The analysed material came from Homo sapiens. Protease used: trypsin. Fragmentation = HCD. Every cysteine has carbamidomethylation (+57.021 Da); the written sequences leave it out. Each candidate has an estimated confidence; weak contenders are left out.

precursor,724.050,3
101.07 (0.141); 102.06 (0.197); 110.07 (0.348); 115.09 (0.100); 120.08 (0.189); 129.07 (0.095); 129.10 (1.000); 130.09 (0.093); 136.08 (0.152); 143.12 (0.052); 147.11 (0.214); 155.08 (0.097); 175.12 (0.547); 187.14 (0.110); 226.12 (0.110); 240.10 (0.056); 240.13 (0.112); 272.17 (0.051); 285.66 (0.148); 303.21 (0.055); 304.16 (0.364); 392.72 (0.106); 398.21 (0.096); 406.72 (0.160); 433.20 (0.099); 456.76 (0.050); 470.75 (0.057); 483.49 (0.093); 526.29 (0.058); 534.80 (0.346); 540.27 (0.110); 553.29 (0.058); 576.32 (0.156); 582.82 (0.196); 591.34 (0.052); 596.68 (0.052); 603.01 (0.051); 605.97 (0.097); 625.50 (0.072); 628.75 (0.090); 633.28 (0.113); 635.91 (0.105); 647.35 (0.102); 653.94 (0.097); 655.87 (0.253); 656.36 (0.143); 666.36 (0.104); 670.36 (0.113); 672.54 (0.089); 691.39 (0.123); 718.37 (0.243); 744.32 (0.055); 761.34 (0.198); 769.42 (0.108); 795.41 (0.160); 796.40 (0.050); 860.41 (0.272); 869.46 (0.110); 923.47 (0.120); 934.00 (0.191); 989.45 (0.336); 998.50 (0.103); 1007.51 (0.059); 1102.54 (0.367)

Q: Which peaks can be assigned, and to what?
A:
y1	175.12
y2	304.16
y3	433.20
y5	633.28
y6	761.34
y7	860.41
y8	989.45
y9	1102.54
y16^2+	1007.51
b4^2+	285.66
b6^2+	406.72
b7^2+	470.75
b8^2+	534.80
b9^2+	591.34
b10^2+	655.87
b12^2+	769.42
b14^2+	869.46
b16^2+	998.50
y6-17	744.32
b4-17	553.29
b5-17	666.36
b6-17	795.41
b6-17^2+	398.21
b7-17	923.47
b8-17^2+	526.29
b9-17^2+	582.82
b10-17^2+	647.35
prec-17^3+	718.37
Imm-Q	101.07
Imm-E	102.06

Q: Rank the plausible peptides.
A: RRQEIEQKLEVQAEEER
Match confidence: 0.90

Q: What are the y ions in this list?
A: y1, y2, y3, y5, y6, y7, y8, y9 and y16.

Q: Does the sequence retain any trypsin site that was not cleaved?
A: Yes: after R1, R2 and K8 (3 in all).

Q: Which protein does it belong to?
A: Pinin (PNN, Q9H307), residues 169 to 185.

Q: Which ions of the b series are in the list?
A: b4, b6, b7, b8, b9, b10, b12, b14 and b16.